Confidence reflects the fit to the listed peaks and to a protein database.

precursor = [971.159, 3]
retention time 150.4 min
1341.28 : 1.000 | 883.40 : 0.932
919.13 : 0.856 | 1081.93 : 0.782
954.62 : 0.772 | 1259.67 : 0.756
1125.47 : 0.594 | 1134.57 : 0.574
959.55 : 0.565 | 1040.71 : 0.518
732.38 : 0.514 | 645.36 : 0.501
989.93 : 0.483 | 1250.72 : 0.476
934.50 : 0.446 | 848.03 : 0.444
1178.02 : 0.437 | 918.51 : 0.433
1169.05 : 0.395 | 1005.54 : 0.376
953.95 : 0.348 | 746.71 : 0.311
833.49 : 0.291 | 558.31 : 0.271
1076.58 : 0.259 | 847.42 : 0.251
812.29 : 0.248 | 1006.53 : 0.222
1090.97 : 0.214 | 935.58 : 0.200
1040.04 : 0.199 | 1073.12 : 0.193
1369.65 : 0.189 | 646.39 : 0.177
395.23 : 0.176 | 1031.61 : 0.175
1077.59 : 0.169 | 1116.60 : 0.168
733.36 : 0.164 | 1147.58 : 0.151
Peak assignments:
| m/z | ion |
|---|---|
| 395.23 | y3 +YGR |
| 558.31 | y4 +Y |
| 645.36 | y5 +S |
| 732.38 | y6 +S |
| 833.49 | y7 +T |
| 934.50 | y8 +T |
| 1005.54 | y9 +A |
| 1076.58 | y10 +A |
| 1147.58 | y11 +A |
| 812.29 | b15^2 |
| 847.42 | b16^2 +A |
| 883.40 | b17^2 +A |
| 918.51 | b18^2 +A |
| 953.95 | b19^2 +A |
| 989.93 | b20^2 +A |
| 1040.04 | b21^2 +T |
| 1090.97 | b22^2 +T |
| 1134.57 | b23^2 +S |
| 1178.02 | b24^2 +S |
| 1369.65 | b27^2 +YYG |
| 746.71 | b14^2 or y15^2 |
| 646.39 | y5 iso1 |
| 733.36 | y6 iso1 |
| 935.58 | y8 iso1 |
| 1006.53 | y9 iso1 |
| 1077.59 | y10 iso1 |
Peptide matches:
1) (tmt)-HLLPNSGAAATSAAMAAAAATTSSYYGR - confident, 99%
PTMs: a TMT 6/10/11-plex tag on the N-terminus; Elemental formula: C122[13C]4H200N35[15N]O41S; Theoretical neutral mass: 2910.4497 Da; Intensity explained: 53%; Bond coverage: 12 of 27; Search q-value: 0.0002; Protein: RNA-binding protein 4B (RBM4B, Q9BQ04); Protein positions: 274-301; Species: Homo sapiens

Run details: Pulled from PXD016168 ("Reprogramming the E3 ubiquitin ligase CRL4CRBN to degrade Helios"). The biological source of the sample is Homo sapiens. Sample conditions: run type: fraction series; strain: Jurkat; material: cells; health: T-cell acute lymphoblastic leukemia cell line; time: 4 hours; tmt channels: vehicle (DMSO) x3, ALV1 1 µM, ALV2 1 µM; fraction: 23. The proteins underwent trypsin digestion. Recorded with CID fragmentation (instrument: Orbitrap Fusion Lumos). Fragments were measured at unit resolution, so match them within 0.5 m/z.